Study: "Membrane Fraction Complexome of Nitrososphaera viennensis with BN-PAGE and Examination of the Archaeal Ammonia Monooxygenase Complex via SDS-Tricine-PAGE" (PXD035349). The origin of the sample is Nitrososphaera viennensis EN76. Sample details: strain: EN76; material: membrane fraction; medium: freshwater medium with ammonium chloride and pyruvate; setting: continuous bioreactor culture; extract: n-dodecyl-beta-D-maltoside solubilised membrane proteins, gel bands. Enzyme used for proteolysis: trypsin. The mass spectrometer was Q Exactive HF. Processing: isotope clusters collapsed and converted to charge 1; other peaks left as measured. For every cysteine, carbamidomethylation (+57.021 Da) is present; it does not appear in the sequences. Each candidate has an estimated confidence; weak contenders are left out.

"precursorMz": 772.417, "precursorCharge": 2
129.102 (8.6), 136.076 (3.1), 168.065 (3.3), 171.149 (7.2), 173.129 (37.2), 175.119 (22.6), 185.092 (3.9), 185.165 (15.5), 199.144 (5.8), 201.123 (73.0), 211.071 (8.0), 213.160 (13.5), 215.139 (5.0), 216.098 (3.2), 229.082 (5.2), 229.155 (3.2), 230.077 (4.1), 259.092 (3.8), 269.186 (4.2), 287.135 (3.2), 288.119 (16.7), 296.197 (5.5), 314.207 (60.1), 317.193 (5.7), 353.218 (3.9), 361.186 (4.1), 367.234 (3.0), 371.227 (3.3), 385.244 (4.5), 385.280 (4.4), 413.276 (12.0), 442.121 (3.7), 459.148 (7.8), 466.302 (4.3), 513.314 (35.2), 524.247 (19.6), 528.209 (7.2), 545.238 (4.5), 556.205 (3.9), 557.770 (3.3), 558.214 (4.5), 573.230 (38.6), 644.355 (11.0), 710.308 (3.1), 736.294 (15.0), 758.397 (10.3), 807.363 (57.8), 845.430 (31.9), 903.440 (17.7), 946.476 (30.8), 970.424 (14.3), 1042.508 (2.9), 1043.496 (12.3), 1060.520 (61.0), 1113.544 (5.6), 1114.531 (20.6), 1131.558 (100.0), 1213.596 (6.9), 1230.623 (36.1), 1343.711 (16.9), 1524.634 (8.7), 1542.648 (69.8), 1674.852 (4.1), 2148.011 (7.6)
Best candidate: TVLVANTSNMPVAAR (near certain, 99%)
Modified residues: none
Chemical formula: C65H114N20O21S
Monoisotopic mass: 1542.8188 Da
Intensity explained: 62%
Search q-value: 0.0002
Protein's organism: Nitrososphaera viennensis
Observed mass: 1542.819 Da
Peak assignments: 173.129 a2; 175.119 y1; 185.165 int VL-CO; 201.123 b2; 213.160 int VL; 216.098 int NT; 287.135 int ANT; 296.197 b3-H2O; 314.207 b3; 317.193 y3; 385.280 a4; 413.276 b4; 466.302 b5-H2O; 513.314 y5; 557.770 y11-NH3(2+); 644.355 y6; 758.397 y7; 845.430 y8; 946.476 y9; 1042.508 y10-H2O; 1043.496 y10-NH3; 1060.520 y10; 1113.544 y11-H2O; 1114.531 y11-NH3; 1131.558 y11; 1213.596 y12-NH3; 1230.623 y12; 1343.711 y13